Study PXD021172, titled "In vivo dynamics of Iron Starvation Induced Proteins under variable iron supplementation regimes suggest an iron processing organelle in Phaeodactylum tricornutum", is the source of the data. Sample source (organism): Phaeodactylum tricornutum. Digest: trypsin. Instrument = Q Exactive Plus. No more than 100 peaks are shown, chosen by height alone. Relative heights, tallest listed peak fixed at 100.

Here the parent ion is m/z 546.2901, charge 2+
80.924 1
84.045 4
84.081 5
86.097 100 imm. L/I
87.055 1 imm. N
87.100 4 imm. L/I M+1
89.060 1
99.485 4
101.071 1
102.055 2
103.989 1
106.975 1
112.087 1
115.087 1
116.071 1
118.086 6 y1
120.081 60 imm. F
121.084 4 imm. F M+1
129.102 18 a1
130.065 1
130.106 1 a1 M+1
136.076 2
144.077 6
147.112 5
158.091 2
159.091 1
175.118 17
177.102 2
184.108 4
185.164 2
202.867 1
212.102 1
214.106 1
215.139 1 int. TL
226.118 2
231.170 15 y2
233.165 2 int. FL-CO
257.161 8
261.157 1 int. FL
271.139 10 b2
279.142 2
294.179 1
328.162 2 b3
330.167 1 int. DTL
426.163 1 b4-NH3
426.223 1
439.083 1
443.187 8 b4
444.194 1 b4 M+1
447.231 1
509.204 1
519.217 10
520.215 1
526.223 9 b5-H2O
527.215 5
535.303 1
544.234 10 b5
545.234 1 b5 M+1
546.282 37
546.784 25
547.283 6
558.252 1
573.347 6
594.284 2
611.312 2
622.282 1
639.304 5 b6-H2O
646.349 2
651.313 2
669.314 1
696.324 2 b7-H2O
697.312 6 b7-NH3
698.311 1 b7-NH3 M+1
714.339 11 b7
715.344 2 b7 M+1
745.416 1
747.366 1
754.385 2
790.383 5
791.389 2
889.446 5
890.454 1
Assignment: (+57.02)-VNGDTLGFLV (more likely than not)
Neutral mass: 1090.566 Da